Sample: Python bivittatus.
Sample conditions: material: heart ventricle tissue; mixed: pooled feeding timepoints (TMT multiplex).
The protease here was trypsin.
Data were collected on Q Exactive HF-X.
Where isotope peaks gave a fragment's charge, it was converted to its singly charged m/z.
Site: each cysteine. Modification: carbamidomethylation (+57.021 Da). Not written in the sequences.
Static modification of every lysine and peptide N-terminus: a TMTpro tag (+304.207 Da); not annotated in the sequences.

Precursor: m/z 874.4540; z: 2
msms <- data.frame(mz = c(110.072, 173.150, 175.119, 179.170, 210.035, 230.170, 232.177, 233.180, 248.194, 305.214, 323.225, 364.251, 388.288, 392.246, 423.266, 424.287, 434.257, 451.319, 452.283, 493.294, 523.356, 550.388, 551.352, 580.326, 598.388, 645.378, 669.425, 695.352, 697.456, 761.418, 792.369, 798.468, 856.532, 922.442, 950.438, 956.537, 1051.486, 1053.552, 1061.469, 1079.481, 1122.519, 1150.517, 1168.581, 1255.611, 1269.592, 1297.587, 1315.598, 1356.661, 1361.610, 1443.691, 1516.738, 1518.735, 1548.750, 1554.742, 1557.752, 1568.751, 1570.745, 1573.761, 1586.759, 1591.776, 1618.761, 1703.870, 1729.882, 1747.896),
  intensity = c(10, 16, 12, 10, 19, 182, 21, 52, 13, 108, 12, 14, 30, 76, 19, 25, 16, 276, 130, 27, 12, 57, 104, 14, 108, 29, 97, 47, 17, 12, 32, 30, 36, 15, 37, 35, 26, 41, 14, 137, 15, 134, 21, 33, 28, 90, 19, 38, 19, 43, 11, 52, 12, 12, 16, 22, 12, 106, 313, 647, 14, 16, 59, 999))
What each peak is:
* 1747.896 = p
* 451.319 = y1
* 1079.481 = b8
* 1150.517 = b9
* 305.214 = tag ion
* 598.388 = y2
* 669.425 = y3
* 1297.587 = b10
* 392.246 = b1
* 695.352 = b4
* 1053.552 = y7
* 1356.661 = y10
* 950.438 = b7
* 956.537 = y6
* 1255.611 = y9
* 792.369 = b5
* 798.468 = y4
* 1269.592 = a10
* 493.294 = b2
* 1051.486 = a8
* 1168.581 = y8
* 922.442 = a7
* 1122.519 = a9
* 1061.469 = b8-H2O
* 580.326 = b3
* 364.251 = a1
Plausible peptides:
#1 STSDN[Ammonia-loss]GTEAFK (90%)
Precursor error: +0.7 ppm | Share of listed intensity explained: 53% | Backbone bonds with an ion: 9 of 10 | Species: Python bivittatus | Precursor neutral mass: 1746.893 Da | Order not fixed by the main ion series: G6-T7